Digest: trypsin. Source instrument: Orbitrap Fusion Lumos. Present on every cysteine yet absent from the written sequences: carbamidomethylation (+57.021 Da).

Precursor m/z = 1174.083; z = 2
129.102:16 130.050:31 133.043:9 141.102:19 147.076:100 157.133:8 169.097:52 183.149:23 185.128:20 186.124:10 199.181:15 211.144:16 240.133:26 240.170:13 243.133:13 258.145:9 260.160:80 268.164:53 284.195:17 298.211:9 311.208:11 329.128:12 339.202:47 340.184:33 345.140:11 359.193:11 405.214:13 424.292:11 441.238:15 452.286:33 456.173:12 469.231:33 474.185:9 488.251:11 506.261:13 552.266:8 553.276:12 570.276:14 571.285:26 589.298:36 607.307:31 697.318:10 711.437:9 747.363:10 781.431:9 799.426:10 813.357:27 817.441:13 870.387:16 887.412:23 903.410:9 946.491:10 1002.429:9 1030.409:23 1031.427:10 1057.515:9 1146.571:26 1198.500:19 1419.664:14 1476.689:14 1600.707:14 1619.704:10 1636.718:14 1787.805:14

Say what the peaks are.
130.050 = y1-NH3, 133.043 = immonium C(cam), 147.076 = y1, 240.133 = b2-H2O, 243.133 = y2-NH3, 258.145 = b2, 260.160 = y2, 268.164 = int. PAV, 284.195 = int. VAL, 298.211 = int. ALI, 329.128 = int. CPA, 339.202 = int. PAVA, 340.184 = int. PIE, 345.140 = int. ETGG, 405.214 = b3, 452.286 = int. PAVAL, 469.231 = int. PIEE, 488.251 = b4-H2O, 506.261 = b4, 570.276 = int. PIEET, 589.298 = b5-H2O, 607.307 = b5, 711.437 = y7, 799.426 = b7-H2O, 817.441 = b7, 946.491 = b8, 1419.664 = b13, 1476.689 = b14, 1619.704 = b15-NH3, 1636.718 = b15

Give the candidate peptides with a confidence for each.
{"EKFTTPIEETGGEGCPAVALIQ": "99%"}